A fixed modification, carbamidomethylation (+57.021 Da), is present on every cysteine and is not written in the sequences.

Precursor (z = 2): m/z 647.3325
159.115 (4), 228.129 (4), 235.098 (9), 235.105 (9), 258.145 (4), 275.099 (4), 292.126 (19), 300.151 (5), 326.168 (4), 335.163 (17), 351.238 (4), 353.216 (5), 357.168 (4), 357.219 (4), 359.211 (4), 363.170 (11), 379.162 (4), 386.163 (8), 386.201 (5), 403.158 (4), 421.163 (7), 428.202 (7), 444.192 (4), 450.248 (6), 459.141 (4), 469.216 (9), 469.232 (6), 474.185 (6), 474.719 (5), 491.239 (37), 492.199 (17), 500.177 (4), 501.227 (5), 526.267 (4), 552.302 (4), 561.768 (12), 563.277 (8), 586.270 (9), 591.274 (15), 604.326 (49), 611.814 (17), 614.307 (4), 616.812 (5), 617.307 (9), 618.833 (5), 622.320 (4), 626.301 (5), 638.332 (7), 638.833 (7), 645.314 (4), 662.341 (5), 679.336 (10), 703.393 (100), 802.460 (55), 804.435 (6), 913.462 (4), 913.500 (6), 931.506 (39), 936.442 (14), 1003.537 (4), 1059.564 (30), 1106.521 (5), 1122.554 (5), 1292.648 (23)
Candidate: AYGAEVVLTDGAK
Confidence: firm, 99%
Theoretical neutral mass: 1292.6612 Da
Observed mass: 1292.650 Da
Ion assignments: 235.105 = b2; 258.145 = y3-NH3; 292.126 = b3; 300.151 = internal-AEV; 363.170 = b4; 491.239 = y5; 492.199 = b5; 563.277 = a6; 591.274 = b6; 604.326 = y6; 611.814 = y12^2; 638.332 = parent-H2O^2; 638.833 = parent-NH3^2; 703.393 = y7; 802.460 = y8; 913.500 = y9-H2O; 931.506 = y9; 1059.564 = y11

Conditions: Digestion: trypsin.